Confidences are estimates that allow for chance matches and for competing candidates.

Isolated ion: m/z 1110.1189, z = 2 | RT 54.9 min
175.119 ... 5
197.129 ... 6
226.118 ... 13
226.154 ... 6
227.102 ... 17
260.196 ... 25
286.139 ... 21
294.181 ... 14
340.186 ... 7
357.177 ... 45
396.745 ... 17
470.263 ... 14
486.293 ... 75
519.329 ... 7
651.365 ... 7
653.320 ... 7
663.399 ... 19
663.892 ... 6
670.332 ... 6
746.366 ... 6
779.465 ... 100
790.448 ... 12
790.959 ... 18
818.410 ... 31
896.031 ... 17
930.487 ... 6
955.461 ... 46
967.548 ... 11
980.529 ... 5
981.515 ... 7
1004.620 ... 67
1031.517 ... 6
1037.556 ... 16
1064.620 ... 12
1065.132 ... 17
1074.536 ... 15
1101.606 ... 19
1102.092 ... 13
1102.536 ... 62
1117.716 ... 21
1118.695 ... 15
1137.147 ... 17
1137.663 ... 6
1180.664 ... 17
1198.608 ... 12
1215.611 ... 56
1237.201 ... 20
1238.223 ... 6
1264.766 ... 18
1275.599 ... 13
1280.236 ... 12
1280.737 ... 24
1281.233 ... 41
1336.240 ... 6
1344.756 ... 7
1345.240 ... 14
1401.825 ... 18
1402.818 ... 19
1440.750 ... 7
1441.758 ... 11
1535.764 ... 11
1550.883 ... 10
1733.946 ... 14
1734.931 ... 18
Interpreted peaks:
- 260.20: y2
- 486.29: y4
- 779.47: y7
- 1004.62: y9
- 1117.72: y10
- 1264.77: y11
- 1401.83: y12
- 967.55: y17(2+)
- 286.14: b2
- 357.18: b3
- 470.26: b4
- 818.41: b7
- 955.46: b8
- 1102.54: b9
- 1215.61: b10
- 1440.75: b12
- 1733.95: b15
- 980.53: b17(2+)
- 653.32: b6-18
- 1198.61: b10-17
- 1074.54: a9
- 1101.61: parent-17(2+)
- 197.13: internal-PV
- 226.15: internal-PK
- 227.10: internal-PE
- 294.18: internal-PPV
- 340.19: internal-PEI
- 519.33: internal-PKPPV
- 1402.82: y12 M+1
- 1441.76: b12 M+1
Candidate: (+57.02)-LDALSNFHFIPKPPVPEIK
Match probability: 70%
Other candidates: anything else [30%]

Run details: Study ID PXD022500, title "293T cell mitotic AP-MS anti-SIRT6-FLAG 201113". Material from Homo sapiens was analysed. Sample conditions: strain: HEK293T; material: cells; treatment: paclitaxel (mitotic arrest); time: mitosis; medium: DMEM with 10% fetal bovine serum; extract: anti-FLAG immunoprecipitation, in-gel digest. The protein sample was treated with trypsin for digestion. Fragmentation by HCD; spectra measured on Q Exactive HF.